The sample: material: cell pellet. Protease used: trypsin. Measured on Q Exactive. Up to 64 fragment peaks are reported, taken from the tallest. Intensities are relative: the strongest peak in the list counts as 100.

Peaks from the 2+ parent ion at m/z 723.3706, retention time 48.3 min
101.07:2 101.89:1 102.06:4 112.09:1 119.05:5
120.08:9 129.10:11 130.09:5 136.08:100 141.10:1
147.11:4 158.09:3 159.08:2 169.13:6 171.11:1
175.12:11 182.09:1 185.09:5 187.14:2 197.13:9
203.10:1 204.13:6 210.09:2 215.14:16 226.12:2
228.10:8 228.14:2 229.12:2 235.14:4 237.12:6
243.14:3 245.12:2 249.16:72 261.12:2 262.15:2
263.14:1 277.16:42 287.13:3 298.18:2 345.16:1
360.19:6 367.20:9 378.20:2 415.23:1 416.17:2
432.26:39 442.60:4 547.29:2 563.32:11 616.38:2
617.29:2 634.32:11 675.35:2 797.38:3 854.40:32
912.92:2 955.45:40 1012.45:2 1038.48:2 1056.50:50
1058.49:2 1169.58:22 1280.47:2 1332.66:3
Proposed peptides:
1. IYLTTGYSDGLSR - very strong, 99%
Theoretical neutral mass: 1444.7198 Da | Share of listed intensity explained: 77% | Backbone bonds with an ion: 10 of 12 | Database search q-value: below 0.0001 | Residues whose order the peaks leave open: I1-Y2, G10-L11
Assignments: 112.09: imm(R-NH3); 136.08: imm(Y); 158.09: y1-NH3; 159.08: internal-TG; 171.11: internal-GL; 175.12: y1; 185.09: internal-TT-H2O; 187.14: internal-LT-CO; 197.13: internal-LT-H2O; 203.10: internal-TT; 215.14: internal-LT; 245.12: y2-NH3; 249.16: a2; 262.15: y2; 277.16: b2; 415.23: y4-NH3; 432.26: y4; 547.29: y5; 617.29: y6-NH3; 634.32: y6; 797.38: y7; 854.40: y8; 955.45: y9; 1038.48: y10-H2O; 1056.50: y10; 1169.58: y11